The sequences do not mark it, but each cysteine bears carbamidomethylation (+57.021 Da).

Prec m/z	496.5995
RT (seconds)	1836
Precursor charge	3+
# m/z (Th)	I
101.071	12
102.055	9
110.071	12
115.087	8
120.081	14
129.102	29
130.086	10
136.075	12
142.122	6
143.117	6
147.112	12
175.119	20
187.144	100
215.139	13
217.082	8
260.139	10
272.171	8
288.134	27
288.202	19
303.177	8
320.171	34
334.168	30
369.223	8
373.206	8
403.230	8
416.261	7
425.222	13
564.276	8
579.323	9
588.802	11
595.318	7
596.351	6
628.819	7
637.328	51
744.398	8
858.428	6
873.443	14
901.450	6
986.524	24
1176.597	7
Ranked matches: {"TIPW[+3.9949]LENRTPEK": "90%"}
Formula: C66H106N18O21
Mass error: -0.9 ppm
Explained intensity: 58%
Bonds covered: 7 of 11
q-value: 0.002
Order not fixed by the main ion series: T1-I2, E6-N7, R8-T9, P10-E11
Fragment annotation: 102.055 [Imm-E]; 129.102 [y1-18]; 130.086 [y1-17]; 147.112 [y1]; 187.144 [a2]; 215.139 [b2]; 260.139 [PW[+3.9949]-28 internal]; 288.134 [PW[+3.9949] internal]; 373.206 [y3]; 425.222 [y10(3+)]; 588.802 [y9(2+)]; 628.819 [y10-17(2+)]; 637.328 [y10(2+)]; 744.398 [precursor(2+)]; 858.428 [b7]; 873.443 [y7]; 986.524 [y8]; 1176.597 [y9]

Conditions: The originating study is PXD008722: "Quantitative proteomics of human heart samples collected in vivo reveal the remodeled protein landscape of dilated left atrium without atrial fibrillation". The sample was sourced from Homo sapiens. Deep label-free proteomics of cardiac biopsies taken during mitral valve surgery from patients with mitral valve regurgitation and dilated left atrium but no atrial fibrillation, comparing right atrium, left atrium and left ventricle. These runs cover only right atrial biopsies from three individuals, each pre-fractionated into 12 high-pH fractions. Protein digestion was performed with trypsin. Instrument and fragmentation method: Q Exactive, HCD.